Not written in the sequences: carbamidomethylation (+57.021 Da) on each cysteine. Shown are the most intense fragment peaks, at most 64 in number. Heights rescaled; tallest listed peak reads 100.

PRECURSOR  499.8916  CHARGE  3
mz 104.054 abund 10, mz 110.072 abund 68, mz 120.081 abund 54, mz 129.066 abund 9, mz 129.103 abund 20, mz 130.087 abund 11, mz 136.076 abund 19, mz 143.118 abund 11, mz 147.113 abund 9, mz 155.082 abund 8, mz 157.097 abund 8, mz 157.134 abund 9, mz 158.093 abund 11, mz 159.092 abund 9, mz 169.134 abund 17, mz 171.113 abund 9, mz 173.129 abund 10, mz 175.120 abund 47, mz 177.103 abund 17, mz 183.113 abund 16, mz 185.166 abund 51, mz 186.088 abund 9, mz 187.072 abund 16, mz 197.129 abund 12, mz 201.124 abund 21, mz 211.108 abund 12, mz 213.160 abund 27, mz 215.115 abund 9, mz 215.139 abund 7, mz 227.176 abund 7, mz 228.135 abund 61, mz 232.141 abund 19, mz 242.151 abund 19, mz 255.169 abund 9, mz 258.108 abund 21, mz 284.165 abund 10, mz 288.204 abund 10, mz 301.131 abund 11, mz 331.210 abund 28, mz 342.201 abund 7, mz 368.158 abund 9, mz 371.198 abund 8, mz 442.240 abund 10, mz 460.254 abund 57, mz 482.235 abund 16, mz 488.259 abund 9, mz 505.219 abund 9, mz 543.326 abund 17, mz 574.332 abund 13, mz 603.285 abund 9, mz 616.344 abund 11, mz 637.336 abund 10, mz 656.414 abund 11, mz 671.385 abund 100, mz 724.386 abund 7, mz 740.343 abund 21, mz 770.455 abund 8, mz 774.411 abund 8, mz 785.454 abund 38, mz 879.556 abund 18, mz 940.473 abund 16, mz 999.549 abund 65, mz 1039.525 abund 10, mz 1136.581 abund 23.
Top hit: GFYHMMDGVEVGR (very high)
Molecular formula: C65H96N18O19S2
Precursor mass error: -0.7 ppm
Explained intensity: 30%
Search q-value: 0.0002
Stretches of unproven order: G1-Y3, M5-D7, G8-V9
Annotated peaks:
mz 104.054 abund 10 <imm M>, mz 110.072 abund 68 <imm H>, mz 120.081 abund 54 <imm F>, mz 129.066 abund 9 <none>, mz 129.103 abund 20 <none>, mz 130.087 abund 11 <none>, mz 136.076 abund 19 <imm Y>, mz 143.118 abund 11 <none>, mz 147.113 abund 9 <none>, mz 155.082 abund 8 <none>, mz 157.097 abund 8 <none>, mz 157.134 abund 9 <none>, mz 158.093 abund 11 <y(1)-NH3>, mz 159.092 abund 9 <none>, mz 169.134 abund 17 <none>, mz 171.113 abund 9 <none>, mz 173.129 abund 10 <none>, mz 175.120 abund 47 <y(1)>, mz 177.103 abund 17 <a(2)>, mz 183.113 abund 16 <none>, mz 185.166 abund 51 <none>, mz 186.088 abund 9 <none>, mz 187.072 abund 16 <none>, mz 197.129 abund 12 <none>, mz 201.124 abund 21 <none>, mz 211.108 abund 12 <none>, mz 213.160 abund 27 <none>, mz 215.115 abund 9 <y(2)-NH3>, mz 215.139 abund 7 <none>, mz 227.176 abund 7 <none>, mz 228.135 abund 61 <none>, mz 232.141 abund 19 <y(2)>, mz 242.151 abund 19 <none>, mz 255.169 abund 9 <none>, mz 258.108 abund 21 <none>, mz 284.165 abund 10 <none>, mz 288.204 abund 10 <none>, mz 301.131 abund 11 <none>, mz 331.210 abund 28 <y(3)>, mz 342.201 abund 7 <none>, mz 368.158 abund 9 <b(3)>, mz 371.198 abund 8 <none>, mz 442.240 abund 10 <y(4)-H2O>, mz 460.254 abund 57 <y(4)>, mz 482.235 abund 16 <none>, mz 488.259 abund 9 <none>, mz 505.219 abund 9 <b(4)>, mz 543.326 abund 17 <none>, mz 574.332 abund 13 <none>, mz 603.285 abund 9 <none>, mz 616.344 abund 11 <y(6)>, mz 637.336 abund 10 <none>, mz 656.414 abund 11 <none>, mz 671.385 abund 100 <none>, mz 724.386 abund 7 <none>, mz 740.343 abund 21 <none>, mz 770.455 abund 8 <none>, mz 774.411 abund 8 <none>, mz 785.454 abund 38 <none>, mz 879.556 abund 18 <none>, mz 940.473 abund 16 <none>, mz 999.549 abund 65 <none>, mz 1039.525 abund 10 <none>, mz 1136.581 abund 23 <none>.

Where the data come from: Derived from Streptomyces rimosus subsp. rimosus. Recorded for this sample: material: cells. The digesting enzyme was trypsin. Tandem mass spectra were obtained on Q Exactive HF. Processing: isotope clusters collapsed and converted to charge 1; other peaks left as measured.